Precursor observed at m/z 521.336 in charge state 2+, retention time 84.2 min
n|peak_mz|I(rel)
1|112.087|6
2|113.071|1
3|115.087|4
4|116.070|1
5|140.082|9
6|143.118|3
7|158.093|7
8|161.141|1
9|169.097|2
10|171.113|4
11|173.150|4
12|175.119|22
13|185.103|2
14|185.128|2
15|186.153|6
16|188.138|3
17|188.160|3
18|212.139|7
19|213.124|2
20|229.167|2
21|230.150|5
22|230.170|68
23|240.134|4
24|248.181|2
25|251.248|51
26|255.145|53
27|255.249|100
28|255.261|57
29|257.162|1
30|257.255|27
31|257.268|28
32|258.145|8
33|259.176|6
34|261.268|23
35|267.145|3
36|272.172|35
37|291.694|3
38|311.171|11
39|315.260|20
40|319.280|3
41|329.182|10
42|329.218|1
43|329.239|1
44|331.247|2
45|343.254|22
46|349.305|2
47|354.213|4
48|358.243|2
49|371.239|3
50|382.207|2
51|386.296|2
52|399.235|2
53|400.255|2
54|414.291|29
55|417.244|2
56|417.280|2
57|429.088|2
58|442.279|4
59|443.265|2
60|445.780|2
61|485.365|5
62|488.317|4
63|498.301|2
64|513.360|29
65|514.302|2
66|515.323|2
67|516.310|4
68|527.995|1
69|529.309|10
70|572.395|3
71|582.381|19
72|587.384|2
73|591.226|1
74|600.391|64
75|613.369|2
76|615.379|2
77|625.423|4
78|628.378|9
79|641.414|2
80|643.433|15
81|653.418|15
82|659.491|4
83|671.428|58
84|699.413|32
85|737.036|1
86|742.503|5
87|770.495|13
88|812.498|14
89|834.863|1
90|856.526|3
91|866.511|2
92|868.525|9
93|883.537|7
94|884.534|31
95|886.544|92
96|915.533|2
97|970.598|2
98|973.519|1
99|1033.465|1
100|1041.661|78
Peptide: (+229.16)-LAVSAVPR, 0.99
Molecular formula: C44[13C]4H85N12[15N]O12
Matched intensity: 52%
Backbone bonds with an ion: 7 of 7
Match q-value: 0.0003
Neutral mass: 1040.657 Da
Stretches of unproven order: none
Interpreted peaks:
1041.661: precursor
230.170: tag ion
600.391: b(4)
671.428: b(5)
255.145: y(2)-17
272.172: y(2)
699.413: y(7)
513.360: b(3)
414.291: b(2)
343.254: b(1)
175.119: y(1)
315.260: a(1)
582.381: b(4)-18
653.418: b(5)-18
643.433: a(5)
770.495: b(6)
529.309: y(5)
329.182: int AVSA
628.378: y(6)
258.145: int AVS
158.093: y(1)-17
112.087: imm. R-17
485.365: a(3)
742.503: a(6)
240.134: int AVS-18
442.279: y(4)
354.213: y(3)-17
572.395: a(4)
371.239: y(3)
386.296: a(2)

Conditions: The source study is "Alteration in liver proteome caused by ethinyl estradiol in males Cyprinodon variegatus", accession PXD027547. Source organism: Cyprinodon variegatus. Recorded for this sample: run type: fraction series; material: liver; sex: male; TMT mix: 5 ethinyl estradiol 100 ng/L pools and 5 solvent control (DMSO) pools; time: 7 days exposure. The sample was digested using trypsin. Spectra were acquired on LTQ Orbitrap Elite.